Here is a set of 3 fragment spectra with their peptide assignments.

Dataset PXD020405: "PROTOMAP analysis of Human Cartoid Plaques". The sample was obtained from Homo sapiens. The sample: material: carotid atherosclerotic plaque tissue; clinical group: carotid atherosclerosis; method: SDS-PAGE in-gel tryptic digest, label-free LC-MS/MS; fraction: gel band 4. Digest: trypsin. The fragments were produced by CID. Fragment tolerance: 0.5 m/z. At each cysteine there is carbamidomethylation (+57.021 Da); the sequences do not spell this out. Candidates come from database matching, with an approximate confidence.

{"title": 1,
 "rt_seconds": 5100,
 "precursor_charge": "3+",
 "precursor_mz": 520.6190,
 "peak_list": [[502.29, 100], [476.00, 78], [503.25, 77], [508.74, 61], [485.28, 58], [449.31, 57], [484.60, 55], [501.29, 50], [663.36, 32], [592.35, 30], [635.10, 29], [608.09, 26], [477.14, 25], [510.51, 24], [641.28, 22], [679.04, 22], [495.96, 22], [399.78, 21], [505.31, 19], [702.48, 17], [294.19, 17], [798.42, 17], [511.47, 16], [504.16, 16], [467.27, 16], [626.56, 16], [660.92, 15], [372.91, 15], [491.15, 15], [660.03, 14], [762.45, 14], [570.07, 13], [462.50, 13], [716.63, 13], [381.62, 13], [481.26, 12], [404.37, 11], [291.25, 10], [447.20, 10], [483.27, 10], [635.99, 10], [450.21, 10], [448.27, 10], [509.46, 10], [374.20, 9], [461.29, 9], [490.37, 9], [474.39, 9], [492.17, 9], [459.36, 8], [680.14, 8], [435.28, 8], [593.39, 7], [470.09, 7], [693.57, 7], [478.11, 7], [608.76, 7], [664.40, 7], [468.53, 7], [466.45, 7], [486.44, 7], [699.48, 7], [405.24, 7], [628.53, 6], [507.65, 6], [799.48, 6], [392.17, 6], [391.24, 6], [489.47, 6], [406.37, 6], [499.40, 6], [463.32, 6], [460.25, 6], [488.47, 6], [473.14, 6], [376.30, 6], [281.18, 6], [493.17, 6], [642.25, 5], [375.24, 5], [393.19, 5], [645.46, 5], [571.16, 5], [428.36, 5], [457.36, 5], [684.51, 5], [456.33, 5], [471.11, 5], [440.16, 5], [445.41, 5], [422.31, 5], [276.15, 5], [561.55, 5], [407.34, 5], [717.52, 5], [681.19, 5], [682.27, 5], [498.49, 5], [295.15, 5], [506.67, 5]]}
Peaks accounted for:
291.25: y3 +SGK
404.37: y4 +I
505.31: y5 +T
592.35: y6 +S
663.36: y7 +A
762.45: y8 +V
702.48: y15^2
699.48: b8
798.42: b9 +V
399.78: b9^2
449.31: b10^2 +V
484.60: b11^2 +A
679.04: b15^2
476.00: b11-H2O^2
593.39: y6 isotope
664.40: y7 isotope
799.48: b9 isotope
Top hit: GVNQATAGVVASTISGK
Posterior probability: 90%

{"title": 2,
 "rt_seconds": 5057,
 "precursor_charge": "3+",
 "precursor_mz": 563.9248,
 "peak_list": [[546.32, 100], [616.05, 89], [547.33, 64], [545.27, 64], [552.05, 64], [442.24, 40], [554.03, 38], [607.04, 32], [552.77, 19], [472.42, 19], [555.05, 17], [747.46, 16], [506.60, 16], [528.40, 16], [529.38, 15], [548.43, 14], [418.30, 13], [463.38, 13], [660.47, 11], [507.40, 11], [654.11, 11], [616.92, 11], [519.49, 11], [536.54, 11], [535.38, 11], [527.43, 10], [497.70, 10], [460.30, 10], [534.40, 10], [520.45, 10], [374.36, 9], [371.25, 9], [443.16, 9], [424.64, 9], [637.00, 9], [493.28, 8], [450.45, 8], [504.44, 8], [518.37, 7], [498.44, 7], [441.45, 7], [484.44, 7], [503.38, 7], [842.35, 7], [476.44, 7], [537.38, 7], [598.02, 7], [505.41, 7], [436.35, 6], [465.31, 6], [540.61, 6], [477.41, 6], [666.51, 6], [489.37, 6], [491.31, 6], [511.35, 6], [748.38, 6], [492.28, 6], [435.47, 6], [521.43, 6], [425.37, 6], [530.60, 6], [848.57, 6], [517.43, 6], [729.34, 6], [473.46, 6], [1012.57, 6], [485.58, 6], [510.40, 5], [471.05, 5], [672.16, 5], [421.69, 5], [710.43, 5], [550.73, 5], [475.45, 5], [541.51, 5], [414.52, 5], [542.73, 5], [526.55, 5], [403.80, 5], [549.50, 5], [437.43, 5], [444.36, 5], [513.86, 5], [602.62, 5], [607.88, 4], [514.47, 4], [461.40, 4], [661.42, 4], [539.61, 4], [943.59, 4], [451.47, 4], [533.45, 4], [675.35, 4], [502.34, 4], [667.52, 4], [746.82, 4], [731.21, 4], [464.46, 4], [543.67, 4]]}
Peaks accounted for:
418.30: y3 +NER
660.47: y5 +LE
747.46: y6 +S
374.36: y6^2
848.57: y7 +T
616.05: y11^2
460.30: b5
842.35: b9
637.00: b13^2
607.04: y11-H2O^2
371.25: b4-H2O
442.24: b5-H2O
463.38: b10-H2O^2
472.42: b10^2 or y8-H2O^2
443.16: b5-H2O isotope
661.42: y5 isotope
748.38: y6 isotope
Top hit: ESDGAPGDLTSLENER
Posterior probability: 90%

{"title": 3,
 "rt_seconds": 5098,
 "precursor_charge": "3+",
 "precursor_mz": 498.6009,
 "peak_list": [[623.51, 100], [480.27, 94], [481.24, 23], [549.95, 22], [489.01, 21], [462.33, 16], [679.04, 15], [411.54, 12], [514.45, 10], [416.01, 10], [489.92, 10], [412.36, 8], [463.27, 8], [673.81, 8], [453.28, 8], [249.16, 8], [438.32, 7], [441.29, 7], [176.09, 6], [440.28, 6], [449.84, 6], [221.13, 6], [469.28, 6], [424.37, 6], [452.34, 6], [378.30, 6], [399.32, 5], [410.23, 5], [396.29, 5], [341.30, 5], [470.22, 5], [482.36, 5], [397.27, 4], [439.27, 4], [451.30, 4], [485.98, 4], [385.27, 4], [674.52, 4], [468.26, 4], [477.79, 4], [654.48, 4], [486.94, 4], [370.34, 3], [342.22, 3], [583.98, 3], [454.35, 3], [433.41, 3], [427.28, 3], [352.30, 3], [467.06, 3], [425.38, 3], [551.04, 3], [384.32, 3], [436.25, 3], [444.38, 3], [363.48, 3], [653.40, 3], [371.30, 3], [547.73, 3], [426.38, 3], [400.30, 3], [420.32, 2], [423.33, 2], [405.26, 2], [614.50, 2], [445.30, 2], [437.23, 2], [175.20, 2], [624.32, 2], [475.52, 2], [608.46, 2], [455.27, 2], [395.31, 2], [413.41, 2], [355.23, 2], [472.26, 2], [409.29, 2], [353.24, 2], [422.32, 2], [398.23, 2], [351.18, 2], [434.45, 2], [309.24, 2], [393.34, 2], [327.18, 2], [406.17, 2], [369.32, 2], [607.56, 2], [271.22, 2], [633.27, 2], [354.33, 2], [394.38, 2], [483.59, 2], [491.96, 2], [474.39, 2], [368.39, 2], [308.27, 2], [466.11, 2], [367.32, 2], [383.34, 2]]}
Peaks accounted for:
175.20: y1 +R
514.45: y10^2
549.95: y11^2 +A
623.51: y12^2 +F
416.01: y12^3
249.16: b2 +FT
Top hit: FTFAETAGLRPGAR
Posterior probability: 95%